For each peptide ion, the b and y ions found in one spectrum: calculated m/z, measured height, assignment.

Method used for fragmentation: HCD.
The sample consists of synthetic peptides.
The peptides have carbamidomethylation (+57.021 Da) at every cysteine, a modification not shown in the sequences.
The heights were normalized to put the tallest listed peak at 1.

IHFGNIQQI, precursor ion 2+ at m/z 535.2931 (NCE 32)
956.4948:0.005 [y8]
938.4843:0.087 [b8]
810.4257:0.397 [b7]
682.3671:0.689 [b6]
569.2831:1.000 [b5]
469.7458:0.019 [b8++]
455.2401:0.059 [b4]
405.7165:0.059 [b7++]
398.2187:0.220 [b3]
388.2191:0.020 [y3]
341.6872:0.098 [b6++]
260.1605:0.178 [y2]
251.1503:0.355 [b2]
132.1019:0.159 [y1]

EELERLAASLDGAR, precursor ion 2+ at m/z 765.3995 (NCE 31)
1355.6802:0.065 [b13]
1227.6216:0.590 [b11]
1112.5946:0.049 [b10]
999.5106:0.021 [b9]
912.4785:0.038 [b8]
873.4789:0.094 [y9]
770.4043:0.018 [b6]
760.3948:0.120 [y8]
700.8782:0.239 [y13++]
689.3577:0.092 [y7]
657.3203:0.040 [b5]
636.3569:0.261 [y12++]
618.3206:0.056 [y6]
531.2885:0.017 [y5]
515.2936:0.150 [y10++]
418.2045:0.024 [y4]
303.1775:1.000 [y3]
259.0925:0.061 [b2]
175.1190:0.172 [y1]

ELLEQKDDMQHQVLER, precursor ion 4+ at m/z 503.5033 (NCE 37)
1270.5845:0.062 [y10]
1155.5575:0.047 [y9]
1040.5305:0.084 [y8]
909.4901:0.123 [y7]
856.4411:0.033 [b7]
781.4315:0.582 [y6]
763.8726:0.030 [y12++]
699.8433:0.308 [y11++]
644.3726:1.000 [y5]
635.7959:0.352 [y10++]
590.2931:0.030 [y14+++]
578.2824:0.225 [y9++]
520.7689:0.149 [y8++]
516.3140:0.845 [y4]
417.2456:0.498 [y3]
391.2194:0.336 [y6++]
304.1616:0.178 [y2]
243.1339:0.367 [b2]
175.1190:0.744 [y1]